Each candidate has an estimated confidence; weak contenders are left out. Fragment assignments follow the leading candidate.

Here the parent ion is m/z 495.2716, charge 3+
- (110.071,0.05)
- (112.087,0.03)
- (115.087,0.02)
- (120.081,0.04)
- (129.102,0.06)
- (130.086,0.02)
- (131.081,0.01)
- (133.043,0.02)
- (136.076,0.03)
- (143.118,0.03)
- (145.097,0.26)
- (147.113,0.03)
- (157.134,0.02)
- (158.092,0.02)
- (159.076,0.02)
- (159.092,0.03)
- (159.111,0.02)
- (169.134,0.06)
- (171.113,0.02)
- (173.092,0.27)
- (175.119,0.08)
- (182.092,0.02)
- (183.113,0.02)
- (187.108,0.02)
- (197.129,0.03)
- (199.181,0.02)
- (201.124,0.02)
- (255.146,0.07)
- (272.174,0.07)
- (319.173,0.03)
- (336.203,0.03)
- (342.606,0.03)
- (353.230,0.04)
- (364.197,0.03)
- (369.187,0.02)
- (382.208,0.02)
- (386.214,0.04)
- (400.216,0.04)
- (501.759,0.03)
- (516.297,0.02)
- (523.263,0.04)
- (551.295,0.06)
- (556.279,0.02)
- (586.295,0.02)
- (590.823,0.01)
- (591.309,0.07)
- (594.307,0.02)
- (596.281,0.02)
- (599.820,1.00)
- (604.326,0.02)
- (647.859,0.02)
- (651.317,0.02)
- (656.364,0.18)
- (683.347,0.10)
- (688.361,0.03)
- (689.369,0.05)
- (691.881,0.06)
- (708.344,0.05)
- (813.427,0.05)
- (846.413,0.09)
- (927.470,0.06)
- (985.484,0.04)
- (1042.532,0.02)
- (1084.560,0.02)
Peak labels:
175.119: y1 +R
272.174: y2 +P
386.214: y3 +N
586.295: y5 +AE
683.347: y6 +P
846.413: y7 +Y
501.759: y8++ +R
551.295: y9++ +V
599.820: y10++ +P
400.216: y10+++
656.364: y11++ +I
691.881: y12++ +A
173.092: b2 +TA
158.092: y1-NH3
255.146: y2-NH3
369.187: y3-NH3
985.484: y8-NH3
1084.560: y9-NH3
591.309: y10-NH3++
145.097: a2
169.134: PV-CO internal
197.129: PV internal
353.230: PVR internal
516.297: PVRY internal
112.087: imm R-NH3
136.076: imm Y
Peptide candidates: {"TAIPVRYPAENPR": "99%"}
Molecular formula: C66H106N20O19
Monoisotopic mass: 1482.7943 Da
Precursor mass error: -0.9 ppm
Intensity explained: 72%
Bonds covered: 11 of 12
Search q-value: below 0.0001
From protein: Arylsulfatase I (ARSI, Q5FYB1)
Location: 498-510
Residues the ladder does not order: A9-E10

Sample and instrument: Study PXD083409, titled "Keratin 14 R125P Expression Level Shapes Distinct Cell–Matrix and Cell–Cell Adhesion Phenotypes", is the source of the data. Sample organism: Homo sapiens. Sample details: material: integrin adhesion complexes from keratinocytes; time: 72 h culture; extract: DTBP-crosslinked integrin adhesion complex isolation, in-gel trypsin digestion. The protein sample was treated with trypsin for digestion. Data acquired on Q Exactive HF.